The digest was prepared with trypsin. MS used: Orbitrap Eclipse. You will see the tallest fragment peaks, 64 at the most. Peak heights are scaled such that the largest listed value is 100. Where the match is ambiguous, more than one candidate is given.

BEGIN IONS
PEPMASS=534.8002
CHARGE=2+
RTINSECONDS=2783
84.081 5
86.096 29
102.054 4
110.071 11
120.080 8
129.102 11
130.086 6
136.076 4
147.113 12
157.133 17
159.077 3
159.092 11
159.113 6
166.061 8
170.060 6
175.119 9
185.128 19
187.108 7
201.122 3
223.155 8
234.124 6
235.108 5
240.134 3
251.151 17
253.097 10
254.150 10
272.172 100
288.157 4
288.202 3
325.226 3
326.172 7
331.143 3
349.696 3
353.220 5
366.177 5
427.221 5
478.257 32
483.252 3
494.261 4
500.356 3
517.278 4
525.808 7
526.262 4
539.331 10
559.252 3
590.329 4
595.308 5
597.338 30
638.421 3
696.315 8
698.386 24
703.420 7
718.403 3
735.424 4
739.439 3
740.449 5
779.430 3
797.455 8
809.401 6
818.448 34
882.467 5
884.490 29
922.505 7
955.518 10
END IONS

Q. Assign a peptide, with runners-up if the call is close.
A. LHDIGC[+57.0215]LLK - very strong, 99%

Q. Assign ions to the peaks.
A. y7 at 818.448, y8(2+) at 478.257, L/I immonium at 86.096, b2 at 251.151, y1 at 147.113, H immonium at 110.071, y1-18 at 129.102, b6 at 696.315, a2 at 223.155, y6 at 703.420, y1-17 at 130.086, b7 at 809.401, K-17 immonium at 84.081, b3 at 366.177, y5 at 590.329, int. IGC[+57.0215] at 331.143, b4(2+) at 240.134
Likely also present: LASVTPLDPR (2+), giving y1 at 175.119, b2 at 185.128, y2 at 272.172, y5 at 597.338, y6 at 698.386, y7 at 797.455, y8 at 884.490, y9 at 955.518